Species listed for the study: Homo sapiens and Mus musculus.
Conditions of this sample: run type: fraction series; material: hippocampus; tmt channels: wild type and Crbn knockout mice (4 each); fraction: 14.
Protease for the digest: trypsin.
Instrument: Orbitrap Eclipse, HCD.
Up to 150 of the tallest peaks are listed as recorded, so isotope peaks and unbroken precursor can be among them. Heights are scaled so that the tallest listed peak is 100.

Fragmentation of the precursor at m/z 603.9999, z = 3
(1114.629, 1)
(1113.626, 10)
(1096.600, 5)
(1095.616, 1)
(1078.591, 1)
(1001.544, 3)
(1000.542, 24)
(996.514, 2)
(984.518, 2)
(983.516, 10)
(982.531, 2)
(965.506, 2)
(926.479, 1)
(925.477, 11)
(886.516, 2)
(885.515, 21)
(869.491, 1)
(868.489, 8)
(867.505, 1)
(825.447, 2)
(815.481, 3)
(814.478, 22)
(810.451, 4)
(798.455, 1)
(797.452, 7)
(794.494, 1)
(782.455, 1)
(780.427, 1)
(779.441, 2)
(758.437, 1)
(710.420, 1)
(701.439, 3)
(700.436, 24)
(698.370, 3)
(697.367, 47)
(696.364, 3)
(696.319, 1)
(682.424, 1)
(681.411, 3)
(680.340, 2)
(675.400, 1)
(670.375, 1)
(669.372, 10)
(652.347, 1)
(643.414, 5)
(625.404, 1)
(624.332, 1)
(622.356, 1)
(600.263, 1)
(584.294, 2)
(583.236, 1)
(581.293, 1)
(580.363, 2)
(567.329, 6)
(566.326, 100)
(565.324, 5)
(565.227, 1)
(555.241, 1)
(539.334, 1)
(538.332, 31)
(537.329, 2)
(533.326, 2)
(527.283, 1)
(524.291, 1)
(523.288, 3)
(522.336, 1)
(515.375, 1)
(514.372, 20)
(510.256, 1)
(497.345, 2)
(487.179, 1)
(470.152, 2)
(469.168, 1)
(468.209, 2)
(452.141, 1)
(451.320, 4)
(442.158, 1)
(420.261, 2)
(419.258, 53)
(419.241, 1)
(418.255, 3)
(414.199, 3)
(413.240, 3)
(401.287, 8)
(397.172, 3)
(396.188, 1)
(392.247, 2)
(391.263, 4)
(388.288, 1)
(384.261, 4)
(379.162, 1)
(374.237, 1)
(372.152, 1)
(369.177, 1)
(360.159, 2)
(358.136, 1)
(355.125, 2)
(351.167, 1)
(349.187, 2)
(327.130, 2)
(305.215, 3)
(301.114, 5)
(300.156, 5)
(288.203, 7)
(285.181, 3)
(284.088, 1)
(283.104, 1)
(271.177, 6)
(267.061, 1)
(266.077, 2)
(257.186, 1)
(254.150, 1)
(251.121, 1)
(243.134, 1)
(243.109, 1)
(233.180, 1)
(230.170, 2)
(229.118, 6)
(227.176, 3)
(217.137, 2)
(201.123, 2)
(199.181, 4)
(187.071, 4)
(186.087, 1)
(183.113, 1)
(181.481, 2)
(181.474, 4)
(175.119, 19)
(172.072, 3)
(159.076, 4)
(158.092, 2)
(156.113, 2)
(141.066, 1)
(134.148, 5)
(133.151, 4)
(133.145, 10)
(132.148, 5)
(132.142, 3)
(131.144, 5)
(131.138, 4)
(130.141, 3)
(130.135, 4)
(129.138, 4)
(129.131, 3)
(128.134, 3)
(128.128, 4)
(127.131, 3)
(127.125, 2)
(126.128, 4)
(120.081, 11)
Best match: (tmtpro)-NFMLDANGELLIR
Chance of being right: 99%
Mods: a TMTpro tag on the N-terminus
Explained intensity: 86%
Bonds covered: 12 of 12
Protein: Contactin-1 (Cntn1, P12960)
Residues: 561-573
Taxon: Mus musculus
Observed mass: 1808.978 Da
Annotation:
m/z 175.12: y(1)
m/z 288.20: y(2)
m/z 401.29: y(3)
m/z 514.37: y(4)
m/z 643.41: y(5)
m/z 700.44: y(6)
m/z 814.48: y(7)
m/z 885.52: y(8)
m/z 1000.54: y(9)
m/z 1113.63: y(10)
m/z 419.26: b(1)
m/z 566.33: b(2)
m/z 697.37: b(3)
m/z 810.45: b(4)
m/z 925.48: b(5)
m/z 996.51: b(6)
m/z 158.09: y(1)-NH3
m/z 271.18: y(2)-NH3
m/z 384.26: y(3)-NH3
m/z 497.35: y(4)-NH3
m/z 625.40: y(5)-H2O
m/z 682.42: y(6)-H2O
m/z 797.45: y(7)-NH3
m/z 867.51: y(8)-H2O
m/z 868.49: y(8)-NH3
m/z 982.53: y(9)-H2O
m/z 983.52: y(9)-NH3
m/z 1095.62: y(10)-H2O
m/z 1096.60: y(10)-NH3
m/z 680.34: b(3)-NH3
m/z 391.26: a(1)
m/z 538.33: a(2)
m/z 669.37: a(3)
m/z 782.46: a(4)
m/z 159.08: internal DA-CO
m/z 172.07: internal NG
m/z 186.09: internal AN
m/z 187.07: internal DA
m/z 199.18: internal LL-CO
m/z 201.12: internal LD-CO
m/z 227.18: internal LL
m/z 229.12: internal LD
m/z 243.11: internal ANG
m/z 243.13: internal EL
m/z 300.16: internal LDA
m/z 301.11: internal DAN
m/z 358.14: internal DANG
m/z 360.16: internal MLD
m/z 372.15: internal ANGE
m/z 413.24: internal GELL
m/z 414.20: internal LDAN
m/z 120.08: imm(F)
m/z 305.22: tag ion
m/z 126.13: tag reporter
m/z 127.13: tag reporter
m/z 127.13: tag reporter
m/z 128.13: tag reporter
m/z 128.13: tag reporter
m/z 129.13: tag reporter
m/z 129.14: tag reporter
m/z 130.14: tag reporter
m/z 130.14: tag reporter
m/z 131.14: tag reporter
m/z 131.14: tag reporter
m/z 132.14: tag reporter
m/z 132.15: tag reporter
m/z 133.15: tag reporter
m/z 133.15: tag reporter
m/z 134.15: tag reporter
m/z 420.26: b(1) iso1
m/z 515.38: y(4) iso1
m/z 539.33: a(2) iso1
m/z 567.33: b(2) iso1
m/z 670.38: a(3) iso1
m/z 698.37: b(3) iso1
m/z 701.44: y(6) iso1
m/z 798.46: y(7)-NH3 iso1
m/z 815.48: y(7) iso1
m/z 869.49: y(8)-NH3 iso1
m/z 886.52: y(8) iso1
m/z 926.48: b(5) iso1
m/z 984.52: y(9)-NH3 iso1
m/z 1001.54: y(9) iso1
m/z 1114.63: y(10) iso1